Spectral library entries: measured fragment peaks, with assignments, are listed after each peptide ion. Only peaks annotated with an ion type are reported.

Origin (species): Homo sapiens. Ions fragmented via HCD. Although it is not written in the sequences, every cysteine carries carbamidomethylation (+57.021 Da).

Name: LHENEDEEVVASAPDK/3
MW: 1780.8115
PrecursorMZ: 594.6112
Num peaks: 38
129.102 84 y1-H2O+
130.086 62 y1-NH3+
143.117 61 int. VA-CO
147.112 111 y1+
171.112 66 int. VA
171.149 67 int. VV-CO
199.144 46 int. VV
213.086 102 int. PD
231.097 45 int. EE-CO
241.081 53 int. EE-H2O
245.076 55 int. ED
251.149 150 b2+
259.092 56 int. EE
262.139 106 y2+
341.180 105 y3-H2O+
359.191 936 y3+
380.191 87 b3+
430.228 229 y4+
434.177 36 b7++
494.233 59 b4+
498.696 99 b8++
517.260 463 y5+
548.232 20 b9++
570.289 63 y6-H2O+
588.297 999 y6+
623.273 135 b5+
687.365 738 y7+
738.304 240 b6+
786.434 139 y8+
850.323 48 b7-NH3+
867.345 360 b7+
915.478 20 y9+
968.392 72 a8+
979.359 66 b8-NH3+
996.387 842 b8+
1026.514 32 y10-H2O+
1067.467 42 a9+
1095.453 337 b9+
Estimated probability: 0.99

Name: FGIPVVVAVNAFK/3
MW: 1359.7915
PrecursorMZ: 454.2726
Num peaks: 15
120.080 656 immonium F
129.102 159 y1-H2O+
285.154 372 int. AVN
294.180 343 y2+
296.197 421 int. PVV
356.191 381 int. AVNA
365.217 188 y3+
415.230 162 b4+
479.260 450 y4+
486.306 387 a5+
514.303 678 b5+
578.326 518 y5+
613.370 486 b6+
649.364 999 y6+
748.427 544 y7+
Estimated probability: 0.98